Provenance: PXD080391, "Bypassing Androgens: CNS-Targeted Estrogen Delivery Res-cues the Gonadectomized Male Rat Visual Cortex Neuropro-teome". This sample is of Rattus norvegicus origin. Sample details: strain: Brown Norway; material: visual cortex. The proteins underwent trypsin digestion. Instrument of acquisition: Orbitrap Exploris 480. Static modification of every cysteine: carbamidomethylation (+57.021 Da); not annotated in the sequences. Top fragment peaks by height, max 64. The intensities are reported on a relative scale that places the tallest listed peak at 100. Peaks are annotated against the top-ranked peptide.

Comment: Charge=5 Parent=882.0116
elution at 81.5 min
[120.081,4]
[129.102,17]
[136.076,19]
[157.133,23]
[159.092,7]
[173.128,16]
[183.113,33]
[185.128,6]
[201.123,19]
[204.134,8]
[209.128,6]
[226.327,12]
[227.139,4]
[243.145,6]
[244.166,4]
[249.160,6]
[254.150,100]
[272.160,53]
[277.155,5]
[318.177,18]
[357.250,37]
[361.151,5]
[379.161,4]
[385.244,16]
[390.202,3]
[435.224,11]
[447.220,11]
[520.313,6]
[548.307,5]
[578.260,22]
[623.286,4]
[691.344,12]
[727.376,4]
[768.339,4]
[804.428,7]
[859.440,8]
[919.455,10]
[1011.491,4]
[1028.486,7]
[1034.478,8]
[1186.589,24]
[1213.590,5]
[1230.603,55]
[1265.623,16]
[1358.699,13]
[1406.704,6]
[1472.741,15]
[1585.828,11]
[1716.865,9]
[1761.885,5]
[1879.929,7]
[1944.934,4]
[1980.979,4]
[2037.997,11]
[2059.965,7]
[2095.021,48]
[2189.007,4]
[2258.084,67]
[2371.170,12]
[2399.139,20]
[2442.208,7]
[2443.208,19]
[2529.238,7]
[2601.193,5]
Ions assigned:
120.08 immonium F
136.08 immonium Y
159.09 immonium W
727.38 y6
1944.93 y16
2059.97 y17
2189.01 y18
2399.14 y20
2601.19 y22
Plausible peptides:
#1 FKEPPAYGPMCDILWSDPLEDFGNEKTQEHFTHNTVR 60%
#2 something else 40%